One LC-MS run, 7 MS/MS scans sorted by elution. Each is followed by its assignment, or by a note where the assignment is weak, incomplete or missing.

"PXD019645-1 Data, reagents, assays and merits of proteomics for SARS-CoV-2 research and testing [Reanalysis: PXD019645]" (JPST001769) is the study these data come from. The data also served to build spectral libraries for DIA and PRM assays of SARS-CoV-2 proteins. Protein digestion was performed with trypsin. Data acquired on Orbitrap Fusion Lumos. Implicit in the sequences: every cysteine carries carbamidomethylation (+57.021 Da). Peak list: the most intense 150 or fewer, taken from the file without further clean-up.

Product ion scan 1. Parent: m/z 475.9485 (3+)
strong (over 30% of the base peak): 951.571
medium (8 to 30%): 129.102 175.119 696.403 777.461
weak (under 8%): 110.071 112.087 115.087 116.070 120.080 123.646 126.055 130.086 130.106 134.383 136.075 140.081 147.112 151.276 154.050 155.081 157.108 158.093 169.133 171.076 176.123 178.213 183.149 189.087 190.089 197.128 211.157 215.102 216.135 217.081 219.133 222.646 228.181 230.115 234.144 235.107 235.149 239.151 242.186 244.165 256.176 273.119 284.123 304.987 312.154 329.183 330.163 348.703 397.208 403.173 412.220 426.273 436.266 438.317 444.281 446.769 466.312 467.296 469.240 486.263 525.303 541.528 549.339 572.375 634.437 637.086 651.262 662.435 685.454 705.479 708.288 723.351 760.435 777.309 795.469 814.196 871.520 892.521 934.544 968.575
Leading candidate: SELKPGELKPLSK (90%)
Ion assignments: 147.112 -> y1; 234.144 -> y2; 444.281 -> y4; 222.646 -> y4^2+; 572.375 -> y5; 685.454 -> y6; 871.520 -> y8; 436.266 -> y8^2+; 968.575 -> y9; 217.081 -> b2; 330.163 -> b3; 129.102 -> y1-18; 130.086 -> y1-17; 216.135 -> y2-18; 426.273 -> y4-18; 312.154 -> b3-18; 189.087 -> a2; 130.106 -> y1-18 M+1; 190.089 -> a2 M+1; 235.149 -> y2 M+1

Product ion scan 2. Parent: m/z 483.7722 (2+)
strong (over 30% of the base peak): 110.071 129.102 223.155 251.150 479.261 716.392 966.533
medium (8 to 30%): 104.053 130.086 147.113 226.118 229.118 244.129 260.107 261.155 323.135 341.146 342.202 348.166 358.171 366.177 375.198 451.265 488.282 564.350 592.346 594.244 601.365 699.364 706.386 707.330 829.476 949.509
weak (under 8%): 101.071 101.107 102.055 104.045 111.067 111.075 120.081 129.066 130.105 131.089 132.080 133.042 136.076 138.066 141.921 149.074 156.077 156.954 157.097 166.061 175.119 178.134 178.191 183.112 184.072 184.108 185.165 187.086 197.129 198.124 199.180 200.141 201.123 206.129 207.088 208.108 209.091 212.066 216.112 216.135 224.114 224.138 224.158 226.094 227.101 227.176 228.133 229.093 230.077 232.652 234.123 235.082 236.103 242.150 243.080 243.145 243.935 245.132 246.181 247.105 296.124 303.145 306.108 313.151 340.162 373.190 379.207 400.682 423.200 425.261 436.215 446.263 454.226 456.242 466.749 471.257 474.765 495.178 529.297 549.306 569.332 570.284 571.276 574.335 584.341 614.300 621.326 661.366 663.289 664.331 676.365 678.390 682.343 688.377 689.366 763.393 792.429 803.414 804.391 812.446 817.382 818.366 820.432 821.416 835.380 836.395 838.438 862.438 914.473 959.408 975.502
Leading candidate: HLLLDAER (60%); HLLDLAER (20%)
The order of two neighbouring residues is in doubt.
Ion assignments (first sequence): 175.119 -> y1; 375.198 -> y3; 716.392 -> y6; 829.476 -> y7; 251.150 -> b2; 592.346 -> b5; 792.429 -> b7; 358.171 -> y3-17; 699.364 -> y6-17; 812.446 -> y7-17; 574.335 -> b5-18; 223.155 -> a2; 564.350 -> a5; 474.765 -> precursor-18^2+; 966.533 -> precursor; 342.202 -> internal LLD; 102.055 -> E immonium; 110.071 -> H immonium; 111.075 -> H immonium M+1; 224.158 -> a2 M+1

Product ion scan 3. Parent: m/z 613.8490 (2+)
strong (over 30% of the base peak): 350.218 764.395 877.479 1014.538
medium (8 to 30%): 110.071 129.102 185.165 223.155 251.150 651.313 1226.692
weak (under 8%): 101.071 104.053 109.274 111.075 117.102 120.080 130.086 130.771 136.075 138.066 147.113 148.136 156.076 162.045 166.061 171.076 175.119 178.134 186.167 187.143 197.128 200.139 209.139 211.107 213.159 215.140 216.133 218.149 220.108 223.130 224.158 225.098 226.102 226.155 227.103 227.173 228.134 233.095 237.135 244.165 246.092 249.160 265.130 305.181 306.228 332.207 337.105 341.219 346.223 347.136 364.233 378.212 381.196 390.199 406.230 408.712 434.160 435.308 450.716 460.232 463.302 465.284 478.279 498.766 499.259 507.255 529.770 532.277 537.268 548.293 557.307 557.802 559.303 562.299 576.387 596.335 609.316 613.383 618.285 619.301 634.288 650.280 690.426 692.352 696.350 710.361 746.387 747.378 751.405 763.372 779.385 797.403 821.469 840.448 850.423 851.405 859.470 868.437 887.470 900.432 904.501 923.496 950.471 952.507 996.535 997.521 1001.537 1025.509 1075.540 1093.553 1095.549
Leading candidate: IVHILNMTSAK (99%)
Ion assignments: 147.113 -> y1; 218.149 -> y2; 305.181 -> y3; 406.230 -> y4; 537.268 -> y5; 651.313 -> y6; 764.395 -> y7; 877.479 -> y8; 1014.538 -> y9; 557.307 -> y10^2+; 213.159 -> b2; 350.218 -> b3; 463.302 -> b4; 576.387 -> b5; 690.426 -> b6; 821.469 -> b7; 129.102 -> y1-18; 130.086 -> y1-17; 200.139 -> y2-18; 634.288 -> y6-17; 746.387 -> y7-18; 859.470 -> y8-18; 996.535 -> y9-18; 997.521 -> y9-17; 498.766 -> y9-18^2+; 499.259 -> y9-17^2+; 332.207 -> b3-18; 904.501 -> b8-18; 532.277 -> b10-17^2+; 185.165 -> a2; 435.308 -> a4; 1226.692 -> precursor; 209.139 -> internal VH-28; 223.155 -> internal HI-28; 227.173 -> internal IL; 228.134 -> internal LN; 233.095 -> internal MT; 237.135 -> internal VH; 246.092 -> internal NM; 251.150 -> internal HI; 341.219 -> internal ILN; 347.136 -> internal NMT; 364.233 -> internal HIL; 478.279 -> internal HILN; 104.053 -> M immonium; 110.071 -> H immonium; 111.075 -> H immonium M+1; 186.167 -> a2 M+1; 224.158 -> internal HI-28 M+1

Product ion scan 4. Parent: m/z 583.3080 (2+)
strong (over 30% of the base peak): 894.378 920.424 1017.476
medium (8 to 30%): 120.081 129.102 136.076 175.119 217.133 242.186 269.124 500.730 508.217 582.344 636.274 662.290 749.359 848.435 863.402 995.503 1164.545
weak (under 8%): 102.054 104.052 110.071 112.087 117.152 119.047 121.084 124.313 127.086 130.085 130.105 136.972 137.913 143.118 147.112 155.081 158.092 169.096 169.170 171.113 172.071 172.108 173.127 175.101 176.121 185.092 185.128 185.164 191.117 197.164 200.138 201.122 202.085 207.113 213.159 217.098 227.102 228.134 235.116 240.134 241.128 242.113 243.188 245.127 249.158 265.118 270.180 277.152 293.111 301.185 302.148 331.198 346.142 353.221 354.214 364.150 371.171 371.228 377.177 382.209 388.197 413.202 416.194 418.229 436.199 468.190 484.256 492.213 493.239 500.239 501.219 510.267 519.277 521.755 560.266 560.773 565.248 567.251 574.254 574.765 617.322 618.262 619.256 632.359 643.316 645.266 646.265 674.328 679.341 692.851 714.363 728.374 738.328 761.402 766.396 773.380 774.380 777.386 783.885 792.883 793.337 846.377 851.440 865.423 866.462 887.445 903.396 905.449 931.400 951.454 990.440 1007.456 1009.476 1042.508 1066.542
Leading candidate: VAFSEITSPSK (90%)
Ion assignments: 147.112 -> y1; 331.198 -> y3; 418.229 -> y4; 519.277 -> y5; 632.359 -> y6; 761.402 -> y7; 848.435 -> y8; 995.503 -> y9; 1066.542 -> y10; 171.113 -> b2; 129.102 -> y1-18; 130.085 -> y1-17; 143.118 -> a2; 102.054 -> E immonium; 120.081 -> F immonium; 121.084 -> F immonium M+1; 130.105 -> y1-18 M+1

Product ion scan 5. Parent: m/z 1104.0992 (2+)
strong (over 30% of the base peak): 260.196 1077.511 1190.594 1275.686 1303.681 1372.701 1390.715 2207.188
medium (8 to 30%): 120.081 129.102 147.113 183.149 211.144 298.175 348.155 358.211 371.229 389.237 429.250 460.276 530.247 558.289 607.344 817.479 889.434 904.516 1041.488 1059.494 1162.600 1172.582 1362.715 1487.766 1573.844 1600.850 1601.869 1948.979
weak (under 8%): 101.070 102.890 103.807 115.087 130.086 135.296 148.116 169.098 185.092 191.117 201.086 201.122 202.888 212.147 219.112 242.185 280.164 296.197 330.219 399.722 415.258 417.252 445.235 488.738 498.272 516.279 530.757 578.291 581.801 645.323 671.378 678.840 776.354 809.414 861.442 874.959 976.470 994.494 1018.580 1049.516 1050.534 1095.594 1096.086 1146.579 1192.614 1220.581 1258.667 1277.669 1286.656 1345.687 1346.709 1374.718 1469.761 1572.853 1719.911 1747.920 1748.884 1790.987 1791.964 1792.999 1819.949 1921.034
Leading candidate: RPFSQCLSTIISPLFAELK (99%)
Ion assignments: 147.113 -> y1; 260.196 -> y2; 389.237 -> y3; 460.276 -> y4; 607.344 -> y5; 817.479 -> y7; 904.516 -> y8; 776.354 -> b6; 889.434 -> b7; 976.470 -> b8; 1077.511 -> b9; 1190.594 -> b10; 1303.681 -> b11; 1390.715 -> b12; 1487.766 -> b13; 1600.850 -> b14; 1747.920 -> b15; 129.102 -> y1-18; 130.086 -> y1-17; 242.185 -> y2-18; 371.229 -> y3-18; 1059.494 -> b9-18; 1172.582 -> b10-18; 1286.656 -> b11-17; 1372.701 -> b12-18; 1469.761 -> b13-18; 861.442 -> a7; 1049.516 -> a9; 1162.600 -> a10; 1275.686 -> a11; 1362.715 -> a12; 1572.853 -> a14; 1095.594 -> precursor-17^2+; 2207.188 -> precursor; 183.149 -> internal PL-28; 185.092 -> internal SP; 191.117 -> internal FA-28; 201.086 -> internal AE; 201.122 -> internal LS; 211.144 -> internal PL; 219.112 -> internal FA; 280.164 -> internal ISP-18; 298.175 -> internal ISP; 348.155 -> internal FAE; 358.211 -> internal PLF; 415.258 -> internal LSTI; 429.250 -> internal PLFA; 558.289 -> internal PLFAE; 671.378 -> internal PLFAEL; 101.070 -> Q immonium; 120.081 -> F immonium; 148.116 -> y1 M+1; 212.147 -> internal PL M+1; 1573.844 -> a14 M+1

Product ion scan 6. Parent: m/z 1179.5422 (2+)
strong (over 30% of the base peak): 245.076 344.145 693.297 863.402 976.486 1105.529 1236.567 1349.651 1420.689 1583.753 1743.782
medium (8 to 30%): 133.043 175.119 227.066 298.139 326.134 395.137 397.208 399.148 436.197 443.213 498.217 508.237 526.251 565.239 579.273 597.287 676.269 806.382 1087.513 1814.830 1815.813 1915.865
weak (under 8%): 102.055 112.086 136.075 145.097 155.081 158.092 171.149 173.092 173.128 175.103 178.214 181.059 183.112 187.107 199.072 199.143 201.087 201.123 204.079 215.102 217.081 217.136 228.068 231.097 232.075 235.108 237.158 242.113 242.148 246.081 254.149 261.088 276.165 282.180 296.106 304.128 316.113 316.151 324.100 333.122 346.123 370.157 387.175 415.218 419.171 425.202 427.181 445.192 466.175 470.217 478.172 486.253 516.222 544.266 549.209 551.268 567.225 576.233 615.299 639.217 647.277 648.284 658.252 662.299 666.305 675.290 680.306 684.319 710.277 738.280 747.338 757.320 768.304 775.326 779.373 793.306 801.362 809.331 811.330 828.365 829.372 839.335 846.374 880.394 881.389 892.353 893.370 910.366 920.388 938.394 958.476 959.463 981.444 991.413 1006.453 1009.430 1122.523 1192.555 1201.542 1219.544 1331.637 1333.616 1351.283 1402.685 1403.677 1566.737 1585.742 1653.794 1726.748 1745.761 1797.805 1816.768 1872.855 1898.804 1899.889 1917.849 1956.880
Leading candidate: EDVVTACYALMELGIQECTR (99%)
Ion assignments: 175.119 -> y1; 276.165 -> y2; 436.197 -> y3; 565.239 -> y4; 693.297 -> y5; 806.382 -> y6; 863.402 -> y7; 976.486 -> y8; 1105.529 -> y9; 1236.567 -> y10; 1349.651 -> y11; 1420.689 -> y12; 1583.753 -> y13; 1743.782 -> y14; 1814.830 -> y15; 1915.865 -> y16; 245.076 -> b2; 344.145 -> b3; 443.213 -> b4; 544.266 -> b5; 615.299 -> b6; 775.326 -> b7; 938.394 -> b8; 1009.430 -> b9; 158.092 -> y1-17; 419.171 -> y3-17; 675.290 -> y5-18; 676.269 -> y5-17; 846.374 -> y7-17; 958.476 -> y8-18; 959.463 -> y8-17; 1087.513 -> y9-18; 1219.544 -> y10-17; 1331.637 -> y11-18; 1402.685 -> y12-18; 1566.737 -> y13-17; 1726.748 -> y14-17; 1797.805 -> y15-17; 227.066 -> b2-18; 326.134 -> b3-18; 425.202 -> b4-18; 526.251 -> b5-18; 597.287 -> b6-18; 757.320 -> b7-18; 920.388 -> b8-18; 991.413 -> b9-18; 102.055 -> a1; 217.081 -> a2; 316.151 -> a3; 415.218 -> a4; 747.338 -> a7; 145.097 -> internal TA-28; 155.081 -> internal TA-18; 171.149 -> internal VV-28; 173.092 -> internal TA; 173.128 -> internal VT-28; 183.112 -> internal VT-18; 187.107 -> internal DV-28; 199.143 -> internal VV; 201.123 -> internal VT; 204.079 -> internal AC-28; 215.102 -> internal DV; 232.075 -> internal AC; 235.108 -> internal YA; 242.148 -> internal IQ; 261.088 -> internal ME; 296.106 -> internal CY-28; 324.100 -> internal CY; 333.122 -> internal TAC; 395.137 -> internal ACY; 466.175 -> internal ACYA; 112.086 -> R-17 immonium; 133.043 -> C(cam) immonium; 136.075 -> Y immonium; 228.068 -> b2-18 M+1; 246.081 -> b2 M+1; 1403.677 -> y12-18 M+1

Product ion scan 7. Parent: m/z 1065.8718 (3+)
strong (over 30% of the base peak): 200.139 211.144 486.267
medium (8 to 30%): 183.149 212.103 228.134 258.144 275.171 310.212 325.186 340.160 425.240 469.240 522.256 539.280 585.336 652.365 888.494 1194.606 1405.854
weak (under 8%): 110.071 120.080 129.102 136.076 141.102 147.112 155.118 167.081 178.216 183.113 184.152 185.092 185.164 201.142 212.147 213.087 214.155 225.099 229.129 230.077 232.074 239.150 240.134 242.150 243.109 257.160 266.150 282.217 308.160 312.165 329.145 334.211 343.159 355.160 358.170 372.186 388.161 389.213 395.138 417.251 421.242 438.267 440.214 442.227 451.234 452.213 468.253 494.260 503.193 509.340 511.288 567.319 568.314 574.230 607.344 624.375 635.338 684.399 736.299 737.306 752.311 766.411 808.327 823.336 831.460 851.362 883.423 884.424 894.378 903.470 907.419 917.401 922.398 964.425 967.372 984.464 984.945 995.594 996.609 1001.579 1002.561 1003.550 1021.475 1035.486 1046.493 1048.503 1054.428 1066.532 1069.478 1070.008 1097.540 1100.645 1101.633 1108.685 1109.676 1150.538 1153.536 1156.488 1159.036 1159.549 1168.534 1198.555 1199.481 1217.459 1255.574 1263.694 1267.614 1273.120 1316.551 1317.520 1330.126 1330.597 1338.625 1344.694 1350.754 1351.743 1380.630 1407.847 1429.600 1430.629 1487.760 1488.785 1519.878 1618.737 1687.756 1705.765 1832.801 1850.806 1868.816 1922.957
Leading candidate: NLPLVDNICAYANSYHSYVIGFVVPNQK (99%)
Ion assignments: 147.112 -> y1; 275.171 -> y2; 389.213 -> y3; 486.267 -> y4; 585.336 -> y5; 684.399 -> y6; 831.460 -> y7; 888.494 -> y8; 1001.579 -> y9; 1100.645 -> y10; 1263.694 -> y11; 1350.754 -> y12; 1922.957 -> y17; 1159.036 -> y20^2+; 1330.126 -> y23^2+; 228.134 -> b2; 325.186 -> b3; 438.267 -> b4; 652.365 -> b6; 766.411 -> b7; 129.102 -> y1-18; 257.160 -> y2-18; 258.144 -> y2-17; 372.186 -> y3-17; 468.253 -> y4-18; 469.240 -> y4-17; 568.314 -> y5-17; 1150.538 -> y20-17^2+; 308.160 -> b3-17; 421.242 -> b4-17; 635.338 -> b6-17; 200.139 -> a2; 183.149 -> internal LP-28; 211.144 -> internal LP; 212.103 -> internal PN; 225.099 -> internal HS; 230.077 -> internal DN; 232.074 -> internal CA; 243.109 -> internal NQ; 310.212 -> internal PLV; 329.145 -> internal VDN; 340.160 -> internal PNQ; 343.159 -> internal DNI; 388.161 -> internal NIC; 395.138 -> internal CAY; 417.251 -> internal VIGF; 425.240 -> internal PLVD; 442.227 -> internal LVDN; 503.193 -> internal DNIC; 539.280 -> internal PLVDN; 110.071 -> H immonium; 120.080 -> F immonium; 136.076 -> Y immonium; 184.152 -> internal LP-28 M+1; 201.142 -> a2 M+1; 212.147 -> internal LP M+1